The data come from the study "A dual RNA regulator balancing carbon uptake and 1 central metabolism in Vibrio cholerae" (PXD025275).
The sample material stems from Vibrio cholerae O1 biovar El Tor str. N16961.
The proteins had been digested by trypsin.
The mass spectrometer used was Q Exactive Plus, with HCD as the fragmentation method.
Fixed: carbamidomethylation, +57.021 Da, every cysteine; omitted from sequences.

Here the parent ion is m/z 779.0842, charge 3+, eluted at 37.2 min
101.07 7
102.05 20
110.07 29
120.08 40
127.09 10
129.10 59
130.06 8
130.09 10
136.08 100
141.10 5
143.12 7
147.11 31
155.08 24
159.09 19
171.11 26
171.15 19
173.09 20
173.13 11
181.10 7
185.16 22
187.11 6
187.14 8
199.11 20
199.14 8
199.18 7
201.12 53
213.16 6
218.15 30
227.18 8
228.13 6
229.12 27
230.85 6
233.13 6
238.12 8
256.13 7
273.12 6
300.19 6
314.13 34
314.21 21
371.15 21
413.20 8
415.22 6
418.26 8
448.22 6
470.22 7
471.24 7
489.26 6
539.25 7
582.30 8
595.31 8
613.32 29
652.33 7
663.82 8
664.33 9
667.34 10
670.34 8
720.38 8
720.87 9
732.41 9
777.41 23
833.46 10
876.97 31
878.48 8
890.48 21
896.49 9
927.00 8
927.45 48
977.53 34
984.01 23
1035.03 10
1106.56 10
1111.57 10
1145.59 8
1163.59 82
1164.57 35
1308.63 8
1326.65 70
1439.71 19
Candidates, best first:
  IGPTDVSILIYGESGTGKETVAK - 0.99
Mass error: -0.5 ppm
Matched intensity: 67%
Cleavages seen: 16 of 22
Protein match: Sigma-54 dependent transcriptional regulator (VC_0665, Q9KU59)
Neutral mass: 2334.231 Da
Residues whose order the peaks leave open: P3-T4, D5-V6, G17-E19, T20-V21
Interpreted peaks: immonium E 102.05, internal-GP-CO 127.09, y_1-H2O 129.10, y_1-NH3 130.09, immonium Y 136.08, a_2 143.12, y_1 147.11, internal-GP 155.08, b_2 171.11, internal-PT-H2O 181.10, internal-VS 187.11, internal-PT 199.11, internal-IL-CO 199.18, y_2-NH3 201.12, y_2 218.15, internal-IL 227.18, internal-GPT-H2O 238.12, internal-GPT 256.13, y_3-NH3 300.19, internal-PTD 314.13, internal-SIL 314.21, internal-GPTD 371.15, internal-PTDV 413.20, internal-DVSI 415.22, y_4 418.26, y_10(2+) 489.26, y_12(2+) 582.30, b_7-H2O 652.33, y_13(2+) 663.82, y_13(2+) isotope 664.33, b_7 670.34, y_14(2+) 720.38, y_7 732.41, y_8 833.46, y_17(2+) 876.97, b_9-H2O 878.48, y_9 890.48, b_9 896.49, y_10 977.53, y_19(2+) 984.01, y_11 1106.56, y_22(2+) 1111.57, y_12-H2O 1145.59, y_12 1163.59, y_13-H2O 1308.63, y_13 1326.65, y_14 1439.71